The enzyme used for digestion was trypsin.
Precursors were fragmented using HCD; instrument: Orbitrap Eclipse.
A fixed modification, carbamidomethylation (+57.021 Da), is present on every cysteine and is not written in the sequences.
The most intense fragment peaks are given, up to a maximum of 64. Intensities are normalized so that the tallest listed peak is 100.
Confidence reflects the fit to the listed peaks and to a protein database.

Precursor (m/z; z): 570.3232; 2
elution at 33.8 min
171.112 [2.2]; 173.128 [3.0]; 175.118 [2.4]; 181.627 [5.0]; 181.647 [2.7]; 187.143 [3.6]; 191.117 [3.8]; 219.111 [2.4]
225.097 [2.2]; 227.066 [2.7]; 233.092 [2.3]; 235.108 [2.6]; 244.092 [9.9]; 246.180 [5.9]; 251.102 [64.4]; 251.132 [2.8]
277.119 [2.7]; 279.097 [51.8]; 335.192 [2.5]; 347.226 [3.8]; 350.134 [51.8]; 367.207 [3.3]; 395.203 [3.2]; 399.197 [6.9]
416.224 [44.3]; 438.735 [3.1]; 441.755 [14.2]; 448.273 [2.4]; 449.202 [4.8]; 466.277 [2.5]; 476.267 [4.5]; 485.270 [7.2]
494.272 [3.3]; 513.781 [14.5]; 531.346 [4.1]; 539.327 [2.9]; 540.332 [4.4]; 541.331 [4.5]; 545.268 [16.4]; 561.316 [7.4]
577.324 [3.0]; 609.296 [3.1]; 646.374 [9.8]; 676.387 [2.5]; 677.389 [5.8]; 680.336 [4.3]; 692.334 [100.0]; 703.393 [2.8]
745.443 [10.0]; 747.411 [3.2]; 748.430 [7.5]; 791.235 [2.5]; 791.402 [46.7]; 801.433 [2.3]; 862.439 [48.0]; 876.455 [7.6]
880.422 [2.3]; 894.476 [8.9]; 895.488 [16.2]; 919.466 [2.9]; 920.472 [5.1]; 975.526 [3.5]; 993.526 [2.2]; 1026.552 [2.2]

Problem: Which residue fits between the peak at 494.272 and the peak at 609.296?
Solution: Gap of 115.024 observed, consistent with residue mass 115.027 for aspartate (D).

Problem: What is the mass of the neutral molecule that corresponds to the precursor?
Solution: 1138.632 Da, from (m/z − 1.00728) × 2.

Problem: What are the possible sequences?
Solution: {"IGSHVDALTVK": "99%"}

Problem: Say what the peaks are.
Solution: y10²⁺ (513.78); y8²⁺ (441.76); y7 (745.44); y6 (646.37); b9-H2O (876.46); precursor-H2O²⁺ (561.32); y9²⁺ (485.27); y2 (246.18); b7 (680.34); y5 (531.35); y3 (347.23); b10-H2O (975.53); b5 (494.27); a4 (367.21); b4 (395.20); b9-H2O²⁺ (438.74); b6 (609.30); a5 (466.28); b10 (993.53); b2 (171.11); y10 (1026.55)